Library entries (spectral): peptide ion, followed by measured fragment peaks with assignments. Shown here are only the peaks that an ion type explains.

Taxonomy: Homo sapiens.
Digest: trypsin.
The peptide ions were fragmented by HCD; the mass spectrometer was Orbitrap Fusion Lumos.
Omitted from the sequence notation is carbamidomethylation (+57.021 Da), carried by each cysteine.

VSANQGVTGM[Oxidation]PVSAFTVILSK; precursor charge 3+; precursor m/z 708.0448
x:169.097, i:12, assignment:b2-H2O; x:169.133, i:34, assignment:PV-CO internal
x:187.108, i:5, assignment:b2; x:197.128, i:10, assignment:PV internal
x:201.123, i:8, assignment:VT internal; x:240.134, i:9, assignment:b3-H2O
x:266.149, i:8, assignment:PVS-H2O internal; x:284.160, i:4, assignment:PVS internal
x:306.110, i:5, assignment:TGM[Oxidation] internal; x:347.229, i:7, assignment:y3
x:405.180, i:4, assignment:VTGM[Oxidation] internal; x:460.314, i:5, assignment:y4
x:500.246, i:12, assignment:b5; x:557.268, i:7, assignment:b6
x:581.348, i:25, assignment:y11^2; x:639.312, i:11, assignment:b7-NH3
x:656.336, i:10, assignment:b7; x:660.428, i:8, assignment:y6
x:797.383, i:5, assignment:b9-NH3; x:807.497, i:22, assignment:y7
x:814.405, i:15, assignment:b9; x:878.530, i:14, assignment:y8
x:943.423, i:5, assignment:b10-H2O; x:944.420, i:12, assignment:b10-NH3
x:961.439, i:31, assignment:b10; x:965.565, i:100, assignment:y9
x:1161.685, i:59, assignment:y11
Match probability: 99%

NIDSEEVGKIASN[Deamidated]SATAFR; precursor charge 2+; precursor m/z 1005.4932
x:175.119, i:14, assignment:y1; x:200.140, i:17, assignment:a2
x:228.134, i:15, assignment:b2; x:343.162, i:8, assignment:b3
x:346.124, i:6, assignment:SEE internal; x:393.222, i:5, assignment:y3
x:412.184, i:6, assignment:b4-H2O; x:430.195, i:7, assignment:b4
x:461.153, i:10, assignment:DSEE internal; x:541.226, i:8, assignment:b5-H2O
x:559.236, i:11, assignment:b5; x:565.311, i:9, assignment:y5
x:652.343, i:85, assignment:y6; x:671.254, i:7, assignment:b6-NH3
x:688.279, i:29, assignment:b6; x:759.353, i:6, assignment:a7
x:767.370, i:33, assignment:y7; x:770.320, i:7, assignment:b7-NH3
x:787.346, i:16, assignment:b7; x:834.417, i:36, assignment:y16^2
x:844.365, i:8, assignment:b8; x:854.400, i:28, assignment:y8
x:891.931, i:24, assignment:y17^2; x:892.432, i:28, assignment:y17^2 isotope
x:925.439, i:81, assignment:y9; x:972.469, i:7, assignment:b9
x:996.487, i:21, assignment:parent-H2O^2; x:996.985, i:57, assignment:parent-NH3^2
x:1038.523, i:66, assignment:y10; x:1067.536, i:7, assignment:b10-H2O
x:1085.548, i:34, assignment:b10; x:1156.582, i:15, assignment:b11
x:1166.616, i:18, assignment:y11; x:1223.639, i:100, assignment:y12
x:1322.705, i:30, assignment:y13; x:1358.644, i:31, assignment:b13
x:1451.748, i:11, assignment:y14; x:1452.747, i:12, assignment:y14 isotope
x:1580.788, i:6, assignment:y15; x:1667.820, i:6, assignment:y16
x:1782.857, i:12, assignment:y17
Match probability: 99%

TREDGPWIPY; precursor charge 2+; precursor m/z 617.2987
x:136.075, i:3, assignment:immonium Y; x:155.082, i:1, assignment:GP internal
x:159.091, i:1, assignment:immonium W; x:182.081, i:1, assignment:y1
x:279.134, i:100, assignment:y2; x:392.218, i:1, assignment:y3
x:421.693, i:2, assignment:b7^2; x:502.226, i:11, assignment:b4
x:559.247, i:3, assignment:b5; x:656.299, i:1, assignment:b6
x:814.384, i:6, assignment:a7; x:842.378, i:34, assignment:b7
x:927.468, i:56, assignment:a8; x:955.462, i:62, assignment:b8
Match probability: 99%